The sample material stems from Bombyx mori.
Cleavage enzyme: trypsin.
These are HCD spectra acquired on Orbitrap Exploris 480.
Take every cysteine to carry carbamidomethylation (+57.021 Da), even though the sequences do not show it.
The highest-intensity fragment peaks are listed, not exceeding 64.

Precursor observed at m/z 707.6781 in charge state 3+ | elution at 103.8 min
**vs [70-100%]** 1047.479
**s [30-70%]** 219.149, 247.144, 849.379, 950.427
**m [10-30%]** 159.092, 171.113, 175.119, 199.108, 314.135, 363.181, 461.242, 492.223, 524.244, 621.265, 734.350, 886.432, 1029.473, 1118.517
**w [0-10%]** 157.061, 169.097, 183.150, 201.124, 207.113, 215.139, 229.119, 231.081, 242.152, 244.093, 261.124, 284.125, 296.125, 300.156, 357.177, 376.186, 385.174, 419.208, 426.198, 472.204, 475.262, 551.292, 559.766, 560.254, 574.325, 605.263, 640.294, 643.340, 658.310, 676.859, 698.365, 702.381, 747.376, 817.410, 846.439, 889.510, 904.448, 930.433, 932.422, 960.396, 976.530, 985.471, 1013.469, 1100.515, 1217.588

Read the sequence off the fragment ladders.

The precursor appears at m/z 707.6781 with charge 3+; its neutral mass is 2120.012 Da.

Take water plus a proton (19.018) as the start and read the y series from the C-terminus:
y1 175.119: +156.101 = R
y3 363.181: +188.062 = possibly G + M, or S + T (order not shown)
y4 492.223: +129.042 = E
y5 621.265: +129.042 = E
y6 734.350: +113.085 = L/I
y7 849.379: +115.029 = D
y8 950.427: +101.048 = T
y9 1047.479: +97.052 = P
y10 1118.517: +71.038 = A
y11 1217.588: +99.071 = V
Going from the last y ion to the whole peptide (MH+): 903.43 = a gap of unknown composition

Stepping through the b ions from the N-terminus, beginning from a proton (1.007):
b2 247.144: +246.137 = possibly F + V (order not shown)
b4 461.242: +214.098 = possibly D + V (order not shown)
b5 574.325: +113.083 = L/I
b6 702.381: +128.056 = Q
b7 817.410: +115.029 = D
b8 904.448: +87.038 = S

Result: [246.137][214.098]LQDSVAPTDLEE[188.062]R, incomplete where a mass is shown. Each L may be isoleucine.

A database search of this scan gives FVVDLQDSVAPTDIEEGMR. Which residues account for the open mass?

FV accounts for the 246.137 gap (calc. 246.137).
VD accounts for the 214.098 gap (calc. 214.095).
GM accounts for the 188.062 gap (calc. 188.062).
Whole peptide: calculated 2120.010 Da, measured 2120.012.

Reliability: 99%
Marked peaks: 1047.479 [y9]; 219.149 [a2]; 950.427 [y8]; 849.379 [y7]; 247.144 [b2]; 734.350 [y6]; 1118.517 [y10]; 524.244 [y9++]; 621.265 [y5]; 175.119 [y1]; 492.223 [y4]; 363.181 [y3]; 171.113 [VA internal]; 461.242 [b4]; 314.135 [PTD internal]; 1029.473 [y9-H2O]; 886.432 [b8-H2O]; 199.108 [PT internal]; 574.325 [b5]; 357.177 [DLQ internal]; 201.124 [DL-CO internal]; 817.410 [b7]; 904.448 [b8]; 242.152 [LQ internal]; 169.097 [AP internal]; 702.381 [b6]; 472.204 [DLQD internal]; 1100.515 [y10-H2O]; 932.422 [y8-H2O]; 244.093 [QD internal]; 296.125 [PTD-H2O internal]; 385.174 [APTD internal]; 229.119 [DL internal]; 1217.588 [y11]; 559.766 [y10++]